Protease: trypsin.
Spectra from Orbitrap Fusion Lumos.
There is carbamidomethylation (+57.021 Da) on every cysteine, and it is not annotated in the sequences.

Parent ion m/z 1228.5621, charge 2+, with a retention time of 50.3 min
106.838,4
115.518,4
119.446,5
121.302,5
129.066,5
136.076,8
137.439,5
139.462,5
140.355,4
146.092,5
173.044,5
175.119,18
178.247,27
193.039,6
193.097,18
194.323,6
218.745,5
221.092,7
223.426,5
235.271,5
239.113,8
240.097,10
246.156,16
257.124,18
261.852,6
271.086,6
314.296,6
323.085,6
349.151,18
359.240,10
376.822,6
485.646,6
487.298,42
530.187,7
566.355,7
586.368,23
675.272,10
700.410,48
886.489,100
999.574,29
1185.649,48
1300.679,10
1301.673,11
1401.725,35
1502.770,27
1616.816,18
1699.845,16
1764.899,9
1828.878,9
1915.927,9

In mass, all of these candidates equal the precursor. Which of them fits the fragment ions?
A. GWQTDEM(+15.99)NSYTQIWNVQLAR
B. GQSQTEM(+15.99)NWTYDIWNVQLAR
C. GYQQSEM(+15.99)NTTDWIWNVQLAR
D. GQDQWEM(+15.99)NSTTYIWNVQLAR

The answer is C, GYQQSEM(+15.99)NTTDWIWNVQLAR. Compare the matched b and y ions: 8 for A, 8 for B, 15 for C and 8 for D.

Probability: 99%
Assignments:
* 886.489 = y7
* 700.410 = y6
* 1185.649 = y9
* 487.298 = y4
* 1401.725 = y11
* 999.574 = y8
* 1502.770 = y12
* 586.368 = y5
* 1616.816 = y13
* 257.124 = int. QQ
* 175.119 = y1
* 193.097 = a2
* 349.151 = b3
* 246.156 = y2
* 1699.845 = y14-CH4SO
* 1301.673 = y10 M+1
* 675.272 = b6-H2O
* 359.240 = y3
* 1300.679 = y10
* 1915.927 = y16-CH4SO
* 136.076 = imm Y
* 221.092 = b2